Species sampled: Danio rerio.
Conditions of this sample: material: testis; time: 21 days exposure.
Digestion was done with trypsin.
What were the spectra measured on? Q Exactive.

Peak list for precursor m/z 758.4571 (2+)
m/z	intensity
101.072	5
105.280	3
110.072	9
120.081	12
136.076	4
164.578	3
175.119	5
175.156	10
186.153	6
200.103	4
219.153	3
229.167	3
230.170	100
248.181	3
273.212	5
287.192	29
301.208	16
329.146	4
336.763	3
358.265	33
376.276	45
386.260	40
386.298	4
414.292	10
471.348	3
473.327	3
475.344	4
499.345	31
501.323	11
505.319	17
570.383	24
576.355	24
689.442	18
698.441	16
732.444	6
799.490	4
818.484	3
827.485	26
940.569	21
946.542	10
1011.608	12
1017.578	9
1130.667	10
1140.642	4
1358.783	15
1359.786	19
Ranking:
1. [TMT6plex]-GVLAQELAEK[TMT6plex] (0.99)
Molecular formula: C62[13C]8H120N14[15N]2O20
Mass error: -5.1 ppm
Matched intensity: 76%
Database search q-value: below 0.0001
Protein: NADH dehydrogenase [ubiquinone] 1 alpha subcomplex subunit 10, mitochondrial (ndufa10, Q6PBM0)
Protein positions: 71-80
Taxon: Danio rerio
Order not shown by the fragments: none
Identified fragments: [(101.07, "imm Q"), (200.10, "AQ internal"), (230.17, "whole tag"), (287.19, "b1+"), (329.15, "AQE internal"), (358.27, "a2+"), (376.28, "y1+"), (386.26, "b2+"), (471.35, "a3+"), (499.35, "b3+"), (505.32, "y2+"), (570.38, "b4+"), (576.36, "y3+"), (689.44, "y4+"), (698.44, "b5+"), (799.49, "a6+"), (818.48, "y5+"), (827.49, "b6+"), (940.57, "b7+"), (946.54, "y6+"), (1011.61, "b8+"), (1017.58, "y7+"), (1130.67, "y8+"), (1140.64, "b9+")]